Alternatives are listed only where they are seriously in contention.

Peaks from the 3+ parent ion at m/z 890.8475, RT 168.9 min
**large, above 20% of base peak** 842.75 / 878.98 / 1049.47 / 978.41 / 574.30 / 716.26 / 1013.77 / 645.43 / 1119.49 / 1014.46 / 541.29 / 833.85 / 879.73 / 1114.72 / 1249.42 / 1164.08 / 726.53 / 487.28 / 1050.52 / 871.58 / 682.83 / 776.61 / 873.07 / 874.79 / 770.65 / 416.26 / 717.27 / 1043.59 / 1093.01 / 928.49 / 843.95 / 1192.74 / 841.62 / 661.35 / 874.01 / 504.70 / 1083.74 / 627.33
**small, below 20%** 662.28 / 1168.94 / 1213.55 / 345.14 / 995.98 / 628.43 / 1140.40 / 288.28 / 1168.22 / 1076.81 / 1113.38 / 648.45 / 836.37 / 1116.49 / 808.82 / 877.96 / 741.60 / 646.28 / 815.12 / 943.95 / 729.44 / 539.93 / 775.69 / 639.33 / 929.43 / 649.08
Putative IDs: {"[TMT6plex]-VSLVTLPAALTSSSADLVAASAAGIR": "99%"}
Calculated monoisotopic mass: 2669.5166 Da
Mass error: +1.5 ppm
Explained intensity: 48%
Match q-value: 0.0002
Measured neutral mass: 2669.521 Da
Residues the ladder does not order: V1-T5, P7-S14, L17-V18, I25-R26
Assignments: 288.28 is y2; 345.14 is y3; 416.26 is y4 or b2; 487.28 is y5; 574.30 is y6; 627.33 is y7-H2O; 645.43 is y7; 646.28 is y7 isotope; 716.26 is y8; 717.27 is y8 isotope; 726.53 is b13-H2O^2+; 729.44 is b5; 842.75 is b6; 843.95 is b6 isotope; 928.49 is y10; 929.43 is y10 isotope; 978.41 is b18^2+; 1013.77 is b19^2+; 1043.59 is y11; 1049.47 is b20^2+; 1083.74 is b21-H2O^2+; 1093.01 is b21^2+; 1114.72 is y12; 1164.08 is b23^2+

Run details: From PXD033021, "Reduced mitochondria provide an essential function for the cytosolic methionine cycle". The specimen is from Paratrimastix pyriformis. Peptides were produced with trypsin as the protease. Mass spectrometer Orbitrap Fusion, fragmentation CID. Fragment m/z values are accurate only to about 0.5.